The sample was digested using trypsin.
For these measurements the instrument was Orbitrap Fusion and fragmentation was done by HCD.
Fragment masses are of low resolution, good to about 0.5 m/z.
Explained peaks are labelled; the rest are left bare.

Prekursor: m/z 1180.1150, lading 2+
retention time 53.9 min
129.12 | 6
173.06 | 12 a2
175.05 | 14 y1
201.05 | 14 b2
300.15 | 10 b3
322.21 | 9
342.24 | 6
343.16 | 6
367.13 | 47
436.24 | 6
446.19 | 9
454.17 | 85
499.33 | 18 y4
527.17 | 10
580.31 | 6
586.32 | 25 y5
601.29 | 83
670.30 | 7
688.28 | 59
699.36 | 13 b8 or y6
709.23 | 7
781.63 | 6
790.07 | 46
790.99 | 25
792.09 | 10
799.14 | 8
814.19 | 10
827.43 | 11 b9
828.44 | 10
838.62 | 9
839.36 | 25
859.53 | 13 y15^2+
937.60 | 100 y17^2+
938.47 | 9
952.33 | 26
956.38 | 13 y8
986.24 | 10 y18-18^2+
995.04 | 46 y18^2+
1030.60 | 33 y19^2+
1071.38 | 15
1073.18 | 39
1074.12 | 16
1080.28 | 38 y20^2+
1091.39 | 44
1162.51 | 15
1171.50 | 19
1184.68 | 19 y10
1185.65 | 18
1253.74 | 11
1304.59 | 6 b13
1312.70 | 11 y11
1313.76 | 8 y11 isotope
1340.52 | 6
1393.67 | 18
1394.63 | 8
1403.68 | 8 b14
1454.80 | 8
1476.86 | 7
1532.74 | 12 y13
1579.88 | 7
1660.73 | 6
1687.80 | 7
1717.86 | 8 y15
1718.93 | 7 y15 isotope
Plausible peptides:
1. TVVADGVGQGYKEVQEISPNLR, 99%
Formula: C102H167N29O35
Calculated mass: 2358.2179 Da
Mass error: -1.1 ppm
Explained intensity: 37%
Precursor neutral mass: 2358.215 Da
Order not fixed by the main ion series: T1-V2, G6-V7, G8-Q9, G10-Y11, Q15-I17, P19-L21